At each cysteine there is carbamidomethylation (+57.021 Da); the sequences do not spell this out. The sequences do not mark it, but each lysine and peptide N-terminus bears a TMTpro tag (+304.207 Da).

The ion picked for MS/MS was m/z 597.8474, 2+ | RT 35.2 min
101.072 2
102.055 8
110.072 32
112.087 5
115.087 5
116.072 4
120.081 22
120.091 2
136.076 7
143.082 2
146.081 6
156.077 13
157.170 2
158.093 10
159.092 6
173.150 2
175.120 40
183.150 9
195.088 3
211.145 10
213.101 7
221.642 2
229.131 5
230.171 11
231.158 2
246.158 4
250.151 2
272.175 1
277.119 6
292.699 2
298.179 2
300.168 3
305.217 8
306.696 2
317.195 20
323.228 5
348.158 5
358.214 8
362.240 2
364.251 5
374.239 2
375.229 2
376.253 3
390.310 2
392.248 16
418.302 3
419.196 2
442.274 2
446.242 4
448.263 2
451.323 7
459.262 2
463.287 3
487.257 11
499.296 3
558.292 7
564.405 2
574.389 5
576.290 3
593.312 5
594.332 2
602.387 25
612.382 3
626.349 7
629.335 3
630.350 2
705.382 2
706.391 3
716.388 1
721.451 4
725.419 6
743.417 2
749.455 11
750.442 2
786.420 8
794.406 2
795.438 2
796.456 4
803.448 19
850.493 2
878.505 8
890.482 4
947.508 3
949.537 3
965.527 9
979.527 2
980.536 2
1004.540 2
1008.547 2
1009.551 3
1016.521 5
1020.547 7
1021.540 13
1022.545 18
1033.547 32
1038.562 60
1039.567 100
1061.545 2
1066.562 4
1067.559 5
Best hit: SPLFEAAR
Confidence in the match: 0.99
Alternative assignments: n/a
Share of listed intensity explained: 36%
Protein's organism: Mus musculus
Measured neutral mass: 1193.680 Da
Stretches of unproven order: none
What each peak is: {"175.120": "y1+", "602.387": "b3+", "120.081": "Imm-F", "317.195": "y3+", "803.448": "y7+", "392.248": "b1+", "487.257": "PLFE internal", "749.455": "b4+", "158.093": "y1-NH3+", "358.214": "PLF internal", "305.217": "intact tag", "786.420": "y7-NH3+", "878.505": "b5+", "102.055": "Imm-E", "558.292": "PLFEA internal", "229.131": "y2-NH3+", "348.158": "FEA internal", "112.087": "Imm-R-NH3", "574.389": "a3+", "364.251": "a1+", "593.312": "y5+", "446.242": "y4+", "246.158": "y2+", "629.335": "PLFEAA internal", "300.168": "y3-NH3+", "949.537": "b6+", "706.391": "y6+", "419.196": "FEAA internal"}

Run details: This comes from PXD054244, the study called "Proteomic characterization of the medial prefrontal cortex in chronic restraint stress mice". This one is from Mus musculus. Conditions of this sample: material: medial prefrontal cortex. The proteins were cleaved with trypsin. The instrument was Orbitrap Fusion Lumos.